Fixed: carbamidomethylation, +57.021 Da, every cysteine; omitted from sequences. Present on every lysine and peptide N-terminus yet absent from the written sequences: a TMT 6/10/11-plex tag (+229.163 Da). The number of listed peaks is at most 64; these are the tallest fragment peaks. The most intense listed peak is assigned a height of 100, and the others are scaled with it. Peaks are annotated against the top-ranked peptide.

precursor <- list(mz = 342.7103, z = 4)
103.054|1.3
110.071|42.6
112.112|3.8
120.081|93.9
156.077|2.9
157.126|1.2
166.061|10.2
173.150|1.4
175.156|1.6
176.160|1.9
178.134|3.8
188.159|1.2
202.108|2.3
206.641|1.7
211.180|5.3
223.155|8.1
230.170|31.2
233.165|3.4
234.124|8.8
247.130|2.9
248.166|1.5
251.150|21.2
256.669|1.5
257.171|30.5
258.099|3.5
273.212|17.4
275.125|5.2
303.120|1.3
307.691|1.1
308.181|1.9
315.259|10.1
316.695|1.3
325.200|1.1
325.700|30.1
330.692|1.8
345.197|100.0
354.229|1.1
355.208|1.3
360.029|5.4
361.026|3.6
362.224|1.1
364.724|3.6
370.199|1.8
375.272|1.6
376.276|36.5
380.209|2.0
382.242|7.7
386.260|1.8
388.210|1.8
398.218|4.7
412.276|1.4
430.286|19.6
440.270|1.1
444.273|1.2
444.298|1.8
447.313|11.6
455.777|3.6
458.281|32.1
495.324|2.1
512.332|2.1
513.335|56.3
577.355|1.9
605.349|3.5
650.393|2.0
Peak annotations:
| m/z | ion |
|---|---|
| 110.071 | immonium H |
| 120.081 | immonium F |
| 223.155 | int(LH-CO) |
| 230.170 | whole tag |
| 247.130 | int(HH-CO) |
| 251.150 | int(LH) |
| 257.171 | y2++ |
| 275.125 | int(HH) |
| 325.700 | y3++ |
| 345.197 | b1 |
| 376.276 | y1 |
| 382.242 | y4++ |
| 388.210 | int(LHH) |
| 398.218 | int(FLH) |
| 430.286 | a2 |
| 440.270 | b2-H2O |
| 455.777 | y5++ |
| 458.281 | b2 |
| 495.324 | y2-H2O |
| 513.335 | y2 |
| 577.355 | a3 |
| 605.349 | b3 |
| 650.393 | y3 |
Possible peptides:
1. DLFLHHK [very strong, 99%]
PTMs: only the fixed ones
Matched intensity: 80%
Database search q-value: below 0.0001
Measured neutral mass: 1366.812 Da
Stretches of unproven order: none

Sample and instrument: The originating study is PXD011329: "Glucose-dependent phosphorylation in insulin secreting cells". organism=Rattus norvegicus. The sample: strain: INS-1E; material: cell lysate; medium: Krebs-Ringer bicarbonate HEPES buffer; multiplexed conditions: high glucose 16.7 mM and low glucose 2.5 mM at 5, 30 and 60 min. Proteolysis: trypsin. Source instrument: LTQ Orbitrap Elite.